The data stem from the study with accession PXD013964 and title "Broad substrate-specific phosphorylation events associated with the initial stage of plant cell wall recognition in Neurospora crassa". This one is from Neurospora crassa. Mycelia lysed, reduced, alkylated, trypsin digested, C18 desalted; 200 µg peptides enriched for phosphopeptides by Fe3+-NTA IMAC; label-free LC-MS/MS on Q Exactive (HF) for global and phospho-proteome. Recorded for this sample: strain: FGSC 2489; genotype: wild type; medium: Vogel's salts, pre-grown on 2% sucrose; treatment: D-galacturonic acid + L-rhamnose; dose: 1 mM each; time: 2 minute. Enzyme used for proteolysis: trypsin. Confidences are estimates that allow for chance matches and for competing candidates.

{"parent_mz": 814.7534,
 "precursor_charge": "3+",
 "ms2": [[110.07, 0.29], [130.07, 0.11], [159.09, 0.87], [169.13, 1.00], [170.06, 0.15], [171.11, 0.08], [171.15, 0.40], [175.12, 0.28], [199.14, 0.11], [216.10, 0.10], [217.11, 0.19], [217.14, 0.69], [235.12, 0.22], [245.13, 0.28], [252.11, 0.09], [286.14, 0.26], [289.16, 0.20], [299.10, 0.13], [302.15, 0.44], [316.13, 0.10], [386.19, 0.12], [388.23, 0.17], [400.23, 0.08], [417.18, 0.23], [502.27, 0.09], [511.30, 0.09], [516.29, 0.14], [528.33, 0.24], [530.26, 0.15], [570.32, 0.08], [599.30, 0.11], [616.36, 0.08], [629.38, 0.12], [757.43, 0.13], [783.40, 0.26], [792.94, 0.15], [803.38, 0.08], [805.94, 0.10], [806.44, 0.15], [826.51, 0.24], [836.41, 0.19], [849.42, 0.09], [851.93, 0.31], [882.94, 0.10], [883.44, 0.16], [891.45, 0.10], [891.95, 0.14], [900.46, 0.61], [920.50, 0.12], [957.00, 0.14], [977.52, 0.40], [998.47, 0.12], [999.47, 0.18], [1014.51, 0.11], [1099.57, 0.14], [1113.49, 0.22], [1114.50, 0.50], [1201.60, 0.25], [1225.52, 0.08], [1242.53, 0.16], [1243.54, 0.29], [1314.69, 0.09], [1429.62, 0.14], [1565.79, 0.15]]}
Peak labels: y4 at 528.33; y5 at 629.38; y6 at 757.43; y7 at 920.50; y8 at 977.52; y10 at 1201.60; y11 at 1314.69; y14 at 1565.79; y14++ at 783.40; y15++ at 851.93; y16++ at 900.46; y17++ at 957.00; y18++ at 1014.51; y20++ at 1099.57; b2 at 245.13; b3 at 302.15; b5 at 530.26; y4-NH3 at 511.30; y16-H2O++ at 891.45; y16-NH3++ at 891.95; a2 at 217.14; a5 at 502.27; internal HGG at 252.11; internal GLD at 286.14; internal MGLD at 417.18; internal PHGGHL at 599.30; imm H at 110.07
Call: LMGLDLPHGGHLSHGYQTPQRK
Chance of being right: 99%
Other contenders: none found
Mods: none
Formula: C107H168N34O30S
Calculated mass: 2441.2386 Da
Explained intensity: 44%
Bonds covered: 14 of 21
Protein: Serine hydroxymethyltransferase, cytosolic (for, P34898)
Position in protein: 130-151
Species: Neurospora crassa
Precursor neutral mass: 2441.238 Da
Order not fixed by the main ion series: L1-M2, G9-H11, S13-H14, P19-K22